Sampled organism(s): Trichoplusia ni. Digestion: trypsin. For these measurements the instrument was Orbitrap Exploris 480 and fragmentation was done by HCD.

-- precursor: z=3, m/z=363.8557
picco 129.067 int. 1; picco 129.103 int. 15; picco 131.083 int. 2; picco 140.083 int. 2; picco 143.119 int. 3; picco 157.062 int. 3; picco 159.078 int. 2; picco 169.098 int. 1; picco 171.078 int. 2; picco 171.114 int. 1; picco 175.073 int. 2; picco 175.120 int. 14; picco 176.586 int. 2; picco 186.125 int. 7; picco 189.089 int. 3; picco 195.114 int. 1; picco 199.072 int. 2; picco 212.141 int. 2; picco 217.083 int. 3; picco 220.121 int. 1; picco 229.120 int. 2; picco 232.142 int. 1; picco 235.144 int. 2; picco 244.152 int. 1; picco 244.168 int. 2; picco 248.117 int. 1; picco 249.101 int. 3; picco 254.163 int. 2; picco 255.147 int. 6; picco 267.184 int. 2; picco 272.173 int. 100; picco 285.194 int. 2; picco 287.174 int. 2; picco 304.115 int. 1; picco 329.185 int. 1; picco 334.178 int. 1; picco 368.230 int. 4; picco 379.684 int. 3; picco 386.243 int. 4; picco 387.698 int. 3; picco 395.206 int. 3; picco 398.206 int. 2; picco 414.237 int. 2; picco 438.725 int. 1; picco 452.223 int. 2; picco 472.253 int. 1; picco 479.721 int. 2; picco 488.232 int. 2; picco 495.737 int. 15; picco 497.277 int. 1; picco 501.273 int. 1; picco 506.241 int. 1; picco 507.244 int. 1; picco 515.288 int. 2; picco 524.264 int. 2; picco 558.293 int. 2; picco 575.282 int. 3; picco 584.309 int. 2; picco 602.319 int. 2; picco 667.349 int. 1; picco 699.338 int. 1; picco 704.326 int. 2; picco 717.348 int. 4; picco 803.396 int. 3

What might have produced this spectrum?
TGKVESTDPR - almost certain, 99%

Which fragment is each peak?
a2+ = 131.08, b2+ = 159.08, internal ST-H2O = 171.08, y1+ = 175.12, internal GK = 186.13, internal ST = 189.09, internal ES-H2O = 199.07, internal ES = 217.08, internal VE = 229.12, y2-H2O+ = 254.16, y2-NH3+ = 255.15, y2+ = 272.17, internal GKV = 285.19, b3+ = 287.17, internal STD = 304.12, b4-H2O+ = 368.23, b4+ = 386.24, internal GKVE = 414.24, b5-H2O+ = 497.28, b5+ = 515.29, y5+ = 575.28, b6-H2O+ = 584.31, b6+ = 602.32, y6+ = 704.33, y7+ = 803.40

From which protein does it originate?
Protein 4.1 homolog isoform X1 (LOC113494423, A0A7E5VJS5), residues 1270 to 1279.

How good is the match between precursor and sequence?
The m/z should be 363.8560 in theory, so the error is -0.9 ppm.

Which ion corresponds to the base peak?
For m/z 272.173, the assignment is y2+: the last 2 residues (PR), charge 1+.